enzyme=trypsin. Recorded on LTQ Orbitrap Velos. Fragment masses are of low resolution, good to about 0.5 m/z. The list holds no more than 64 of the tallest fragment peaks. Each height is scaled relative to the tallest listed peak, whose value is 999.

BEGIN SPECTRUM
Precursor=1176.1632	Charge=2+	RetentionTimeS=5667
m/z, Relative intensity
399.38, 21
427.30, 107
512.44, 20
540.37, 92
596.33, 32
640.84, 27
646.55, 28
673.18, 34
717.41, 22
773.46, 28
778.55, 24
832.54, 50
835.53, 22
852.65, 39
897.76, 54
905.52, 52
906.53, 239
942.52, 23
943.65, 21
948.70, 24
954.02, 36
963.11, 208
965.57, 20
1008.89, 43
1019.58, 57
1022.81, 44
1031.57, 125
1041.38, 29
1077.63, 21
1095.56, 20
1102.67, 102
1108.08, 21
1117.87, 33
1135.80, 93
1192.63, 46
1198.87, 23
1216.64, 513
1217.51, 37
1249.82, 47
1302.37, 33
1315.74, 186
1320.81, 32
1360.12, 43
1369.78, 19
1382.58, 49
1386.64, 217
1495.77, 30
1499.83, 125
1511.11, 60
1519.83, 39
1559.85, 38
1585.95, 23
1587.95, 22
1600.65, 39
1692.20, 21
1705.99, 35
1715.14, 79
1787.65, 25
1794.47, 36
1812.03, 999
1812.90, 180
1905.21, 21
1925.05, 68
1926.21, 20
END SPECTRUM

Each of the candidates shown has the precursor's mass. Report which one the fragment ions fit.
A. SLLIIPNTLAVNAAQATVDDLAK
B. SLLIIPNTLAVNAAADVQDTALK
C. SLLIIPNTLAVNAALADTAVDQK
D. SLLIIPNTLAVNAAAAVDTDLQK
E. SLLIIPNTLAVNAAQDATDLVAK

SLLIIPNTLAVNAAQDATDLVAK, listed as E.

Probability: 99%
Ions assigned: a4+ (399.38); b4+ (427.30); a5+ (512.44); b5+ (540.37); y6+ (646.55); y7+ (717.41); y8+ (832.54); b8-NH3+ (835.53); b8+ (852.65); y18++ (906.53); y9-H2O+ (942.52); b9-NH3+ (948.70); y19++ (963.11); b9+ (965.57); y10+ (1031.57); y11+ (1102.67); b11-H2O+ (1117.87); b11+ (1135.80); y12+ (1216.64); y12+ isotope (1217.51); b12+ (1249.82); y13+ (1315.74); b13+ (1320.81); y14-NH3+ (1369.78); y14+ (1386.64); y15+ (1499.83); b15+ (1519.83); b17+ (1705.99); y18+ (1812.03); y18+ isotope (1812.90); y19+ (1925.05); y19+ isotope (1926.21)